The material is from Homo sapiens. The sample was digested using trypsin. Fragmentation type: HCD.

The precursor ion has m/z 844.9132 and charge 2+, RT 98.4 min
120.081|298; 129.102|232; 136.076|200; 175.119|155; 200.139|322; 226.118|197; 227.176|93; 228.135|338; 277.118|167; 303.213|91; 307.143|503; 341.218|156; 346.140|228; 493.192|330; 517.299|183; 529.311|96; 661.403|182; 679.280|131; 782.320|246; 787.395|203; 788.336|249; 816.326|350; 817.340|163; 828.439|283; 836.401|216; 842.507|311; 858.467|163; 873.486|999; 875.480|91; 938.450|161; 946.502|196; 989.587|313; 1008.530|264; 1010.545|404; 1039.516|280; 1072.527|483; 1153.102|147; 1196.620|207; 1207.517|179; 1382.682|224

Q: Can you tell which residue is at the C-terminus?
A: Lysine, i.e. K.

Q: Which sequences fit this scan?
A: DTFEWHPDKLLC(cam)K, 99%

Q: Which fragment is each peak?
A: y7 873.486 | y2 307.143 | y8 1010.545 | b6 816.326 | b4 493.192 | immonium F 120.081 | a6 788.336 | y1-H2O 129.102 | b3-H2O 346.140 | b11 1382.682 | parent-NH3++ 836.401 | y9 1196.620 | y12++ 787.395 | y5 661.403 | int(FE) 277.118 | b5 679.280 | int(LL) 227.176

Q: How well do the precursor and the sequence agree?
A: Theory gives m/z 844.9087; the error is then +5.3 ppm.